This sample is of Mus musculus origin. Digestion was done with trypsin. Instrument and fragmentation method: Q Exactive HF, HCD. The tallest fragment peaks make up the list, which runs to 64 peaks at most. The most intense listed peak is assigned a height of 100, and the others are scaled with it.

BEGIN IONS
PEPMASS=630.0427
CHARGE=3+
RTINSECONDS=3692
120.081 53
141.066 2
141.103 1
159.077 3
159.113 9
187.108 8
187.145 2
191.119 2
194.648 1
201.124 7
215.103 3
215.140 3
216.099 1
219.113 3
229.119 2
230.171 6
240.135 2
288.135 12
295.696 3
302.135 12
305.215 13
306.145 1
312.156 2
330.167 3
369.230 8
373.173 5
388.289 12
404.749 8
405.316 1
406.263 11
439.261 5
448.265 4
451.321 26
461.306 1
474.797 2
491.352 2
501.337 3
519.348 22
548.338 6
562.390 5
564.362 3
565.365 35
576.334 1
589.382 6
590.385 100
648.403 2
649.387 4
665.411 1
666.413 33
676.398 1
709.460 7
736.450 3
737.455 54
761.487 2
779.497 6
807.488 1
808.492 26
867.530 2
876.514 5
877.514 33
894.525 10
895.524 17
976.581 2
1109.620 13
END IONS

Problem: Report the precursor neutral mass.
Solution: It is 1887.106 Da, since (m/z − 1.00728) × 3 gives that value.

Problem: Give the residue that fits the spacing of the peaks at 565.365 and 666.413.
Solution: A residue mass of 101.048, that of threonine (T), matches the observed gap of 101.048.

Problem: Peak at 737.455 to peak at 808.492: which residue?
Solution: Gap: 71.037 | Match: alanine (A) | Residue mass: 71.037

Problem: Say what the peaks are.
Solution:
| m/z | ion |
|---|---|
| 451.32 | y(1)+ |
| 565.37 | y(2)+ |
| 666.41 | y(3)+ |
| 779.50 | y(4)+ |
| 894.53 | y(5)+ |
| 576.33 | y(8)++ |
| 406.26 | b(1)+ |
| 519.35 | b(2)+ |
| 590.39 | b(3)+ |
| 737.46 | b(4)+ |
| 808.49 | b(5)+ |
| 895.52 | b(6)+ |
| 1109.62 | b(8)+ |
| 548.34 | y(2)-NH3+ |
| 648.40 | y(3)-H2O+ |
| 649.39 | y(3)-NH3+ |
| 761.49 | y(4)-H2O+ |
| 876.51 | y(5)-H2O+ |
| 501.34 | b(2)-H2O+ |
| 877.51 | b(6)-H2O+ |
| 976.58 | b(7)-H2O+ |
| 491.35 | a(2)+ |
| 562.39 | a(3)+ |
| 709.46 | a(4)+ |
| 867.53 | a(6)+ |
| 141.07 | int. AS-H2O |
| 159.08 | int. AS |
| 159.11 | int. SV-CO |
| 187.11 | int. SV |
| 187.15 | int. LT-CO |
| 191.12 | int. AF-CO |
| 201.12 | int. DL-CO |
| 215.10 | int. VD |
| 215.14 | int. LT |
| 216.10 | int. TN |
| 219.11 | int. AF |
| 229.12 | int. DL |
| 288.14 | int. FAS-H2O |
| 302.14 | int. SVD |
| 306.15 | int. FAS |
| 312.16 | int. DLT-H2O |
| 330.17 | int. DLT |
| 373.17 | int. ASVD |
| 120.08 | imm(F) |
| 305.22 | cleaved tag |

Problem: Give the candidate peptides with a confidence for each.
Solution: [TMTpro]-TLAFASVDLTNK[TMTpro]
Confidence: 99%

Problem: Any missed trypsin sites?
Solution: No.